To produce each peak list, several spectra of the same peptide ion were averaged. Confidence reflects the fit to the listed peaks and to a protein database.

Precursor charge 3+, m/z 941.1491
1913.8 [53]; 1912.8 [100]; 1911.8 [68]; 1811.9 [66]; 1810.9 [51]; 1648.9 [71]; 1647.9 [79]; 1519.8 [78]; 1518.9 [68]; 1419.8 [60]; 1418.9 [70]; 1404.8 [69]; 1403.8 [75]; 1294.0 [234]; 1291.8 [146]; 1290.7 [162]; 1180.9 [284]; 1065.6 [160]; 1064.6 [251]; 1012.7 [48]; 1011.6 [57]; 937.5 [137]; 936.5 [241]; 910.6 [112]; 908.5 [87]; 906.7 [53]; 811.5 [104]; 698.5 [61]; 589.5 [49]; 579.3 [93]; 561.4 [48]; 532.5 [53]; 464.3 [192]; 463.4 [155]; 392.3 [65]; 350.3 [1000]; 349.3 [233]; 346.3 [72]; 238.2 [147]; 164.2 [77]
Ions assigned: 349.3 -> y3, 464.3 -> y4, 579.3 -> y5, 936.5 -> y8, 1064.6 -> y9, 589.5 -> y10^2, 1290.7 -> y11, 1403.8 -> y12, 1518.9 -> y13, 1647.9 -> y14, 1810.9 -> y15, 908.5 -> y23^3, 350.3 -> b3, 463.4 -> b4, 811.5 -> b7, 910.6 -> b8, 1011.6 -> b9, 1418.9 -> b12, 561.4 -> y5-H2O, 937.5 -> y8 M+1, 1291.8 -> y11 M+1, 1404.8 -> y12 M+1, 1419.8 -> b12 M+1, 1519.8 -> y13 M+1, 1648.9 -> y14 M+1, 1811.9 -> y15 M+1
Suggested sequence: VHLIYANVTYEDILLKDELDDMAK
Confidence in the match: 99%
Theoretical neutral mass: 2820.4255 Da
Matched intensity: 72%

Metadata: Organism(s): Zea mays. Precursor fragmentation: HCD. The fragment scans are low resolution (about ±0.5 m/z).